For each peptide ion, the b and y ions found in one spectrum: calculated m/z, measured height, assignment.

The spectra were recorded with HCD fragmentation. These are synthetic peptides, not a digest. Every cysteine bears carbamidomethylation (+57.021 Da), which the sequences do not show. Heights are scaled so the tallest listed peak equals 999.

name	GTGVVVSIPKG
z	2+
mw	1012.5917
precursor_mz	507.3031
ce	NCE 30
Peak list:
{159.076, 150} [b_2],{204.134, 60} [y_2],{216.098, 60} [b_3],{301.187, 999} [y_3],{315.166, 230} [b_4],{350.224, 30} [y_7^2],{414.235, 60} [b_5],{414.271, 60} [y_4]
{501.303, 330} [y_5],{513.303, 20} [b_6],{600.372, 519} [y_6],{699.440, 699} [y_7],{798.508, 60} [y_8],{855.530, 270} [y_9]

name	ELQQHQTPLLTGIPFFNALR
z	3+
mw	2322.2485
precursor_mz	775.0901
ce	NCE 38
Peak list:
{175.119, 150} [y_1],{243.134, 10} [b_2],{288.203, 10} [y_2],{359.240, 10} [y_3],{432.740, 90} [y_7^2],{473.283, 30} [y_4],{481.738, 40} [b_8^2],{499.251, 10} [b_4]
{538.280, 40} [b_9^2],{620.352, 210} [y_5],{636.310, 50} [b_5],{764.369, 70} [b_6],{767.420, 170} [y_6],{864.473, 999} [y_7],{977.557, 40} [y_8],{1034.578, 100} [y_9]
{1075.553, 120} [b_9],{1135.626, 80} [y_10],{1188.637, 10} [b_10],{1346.706, 30} [b_12]

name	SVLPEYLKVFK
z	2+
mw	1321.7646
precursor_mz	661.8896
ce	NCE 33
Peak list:
{147.113, 80} [y_1],{187.108, 809} [b_2],{294.181, 100} [y_2],{300.192, 90} [b_3],{393.250, 60} [y_3],{463.771, 10} [y_7^2],{512.297, 999} [y_8^2],{521.345, 130} [y_4]
{568.839, 170} [y_9^2],{634.429, 80} [y_5],{797.492, 260} [y_6],{926.535, 200} [y_7],{1023.587, 869} [y_8],{1029.598, 10} [b_9],{1136.671, 110} [y_9]

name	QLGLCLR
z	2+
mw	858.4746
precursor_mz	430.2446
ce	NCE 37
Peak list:
{175.119, 450} [y_1],{242.150, 20} [b_2],{281.163, 50} [y_4^2],{288.203, 170} [y_2],{448.234, 539} [y_3],{561.318, 120} [y_4],{618.339, 999} [y_5],{685.370, 30} [b_6]
{731.423, 110} [y_6]

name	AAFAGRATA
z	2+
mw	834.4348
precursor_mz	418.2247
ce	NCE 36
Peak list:
{143.081, 160} [b_2],{191.103, 30} [y_2],{262.140, 20} [y_3],{290.150, 50} [b_3],{418.241, 20} [y_4],{475.262, 579} [y_5],{546.299, 999} [y_6],{574.310, 10} [b_6]
{693.368, 480} [y_7],{764.405, 70} [y_8]

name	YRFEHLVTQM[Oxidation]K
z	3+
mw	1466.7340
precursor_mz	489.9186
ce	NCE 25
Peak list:
{147.113, 70} [y_1],{294.148, 80} [y_2],{367.174, 999} [b_5^2],{368.207, 80} [y_6^2],{422.207, 40} [y_3],{423.716, 819} [b_6^2],{436.737, 70} [y_7^2],{473.251, 330} [b_7^2]
{523.254, 569} [y_4],{523.775, 70} [b_8^2],{574.792, 10} [y_9^2],{587.804, 140} [b_9^2],{596.283, 200} [b_4],{622.323, 729} [y_5],{661.322, 110} [b_10^2],{733.342, 739} [b_5]
{735.407, 270} [y_6],{846.426, 70} [b_6],{945.494, 40} [b_7]

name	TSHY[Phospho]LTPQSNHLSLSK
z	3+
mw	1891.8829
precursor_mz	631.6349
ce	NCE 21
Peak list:
{147.113, 250} [y_1],{234.145, 187} [y_2],{326.146, 219} [b_3],{342.706, 62} [y_6^2],{434.261, 62} [y_4],{443.243, 94} [y_8^2],{504.713, 187} [b_8^2],{555.799, 999} [y_10^2]
{569.176, 187} [b_4],{606.323, 343} [y_11^2],{662.865, 187} [y_12^2],{673.780, 312} [b_11^2],{682.260, 94} [b_5],{730.322, 94} [b_12^2],{783.307, 500} [b_6],{784.379, 437} [y_13^2]
{798.447, 94} [y_7],{830.380, 62} [b_14^2],{852.909, 187} [y_14^2],{873.896, 375} [b_15^2],{885.479, 343} [y_8]

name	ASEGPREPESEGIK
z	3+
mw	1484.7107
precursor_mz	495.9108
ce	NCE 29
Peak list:
{147.113, 140} [y_1],{159.076, 240} [b_2],{260.197, 10} [y_2],{317.218, 60} [y_3],{380.198, 40} [y_7^2],{533.293, 90} [y_5],{571.296, 260} [y_10^2],{599.807, 929} [y_11^2]
{664.328, 999} [y_12^2],{707.844, 829} [y_13^2],{727.337, 40} [b_7],{759.388, 90} [y_7]

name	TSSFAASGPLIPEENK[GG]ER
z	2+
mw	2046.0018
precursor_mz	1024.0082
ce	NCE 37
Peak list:
{175.119, 80} [y_1],{189.087, 30} [b_2],{276.119, 20} [b_3],{304.162, 10} [y_2],{494.225, 10} [b_5],{546.299, 20} [y_3],{565.262, 20} [b_6],{660.342, 130} [y_4]
{789.385, 120} [y_5],{918.428, 20} [y_6],{919.452, 10} [b_10],{1015.480, 999} [y_7],{1128.564, 90} [y_8],{1129.589, 20} [b_12],{1241.648, 30} [y_9],{1338.701, 220} [y_10]
{1395.723, 220} [y_11],{1482.755, 210} [y_12],{1553.792, 100} [y_13],{1624.829, 50} [y_14]

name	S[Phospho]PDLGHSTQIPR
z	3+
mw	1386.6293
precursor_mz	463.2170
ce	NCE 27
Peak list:
{175.119, 90} [y_1],{272.172, 390} [y_2],{307.685, 40} [y_5^2],{351.201, 50} [y_6^2],{385.256, 180} [y_3],{419.730, 230} [y_7^2],{448.241, 400} [y_8^2],{504.783, 599} [y_9^2]
{513.314, 290} [y_4],{562.296, 659} [y_10^2],{610.823, 999} [y_11^2],{614.362, 190} [y_5],{701.394, 390} [y_6],{838.453, 50} [y_7],{895.474, 60} [y_8]

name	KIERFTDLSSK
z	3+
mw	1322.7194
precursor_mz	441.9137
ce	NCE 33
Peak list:
{147.113, 390} [y_1],{234.145, 390} [y_2],{242.186, 20} [b_2],{321.177, 240} [y_3],{434.261, 240} [y_4],{445.740, 170} [b_7^2],{477.256, 90} [y_8^2],{502.282, 50} [b_8^2]
{541.777, 410} [y_9^2],{545.798, 20} [b_9^2],{549.288, 80} [y_5],{589.314, 140} [b_10^2],{598.320, 999} [y_10^2],{775.446, 10} [b_6],{797.404, 40} [y_7],{890.473, 120} [b_7]
{1003.557, 40} [b_8]

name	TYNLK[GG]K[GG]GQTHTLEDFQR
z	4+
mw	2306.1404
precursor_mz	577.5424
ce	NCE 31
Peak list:
{175.119, 120} [y_1],{265.118, 400} [b_2],{303.178, 70} [y_2],{367.695, 10} [b_5^2],{379.161, 190} [b_3],{450.246, 360} [y_3],{492.245, 60} [b_4],{500.923, 30} [b_11^3]
{523.257, 170} [y_8^2],{525.262, 70} [y_12^3],{565.273, 300} [y_4],{573.781, 160} [y_9^2],{581.304, 60} [b_8^2],{581.632, 40} [b_13^3],{605.975, 460} [y_13^3],{637.810, 40} [y_10^2]
{643.669, 819} [y_14^3],{666.321, 999} [y_11^2],{681.684, 829} [y_15^3],{694.315, 490} [y_5],{700.357, 40} [b_10^2],{711.684, 60} [b_16^3],{734.383, 70} [b_5],{736.038, 250} [y_16^3]
{750.881, 20} [b_11^2],{787.390, 869} [y_12^2],{807.400, 350} [y_6],{908.447, 889} [y_7],{965.000, 100} [y_14^2],{1045.506, 90} [y_8],{1146.554, 40} [y_9],{1331.634, 20} [y_11]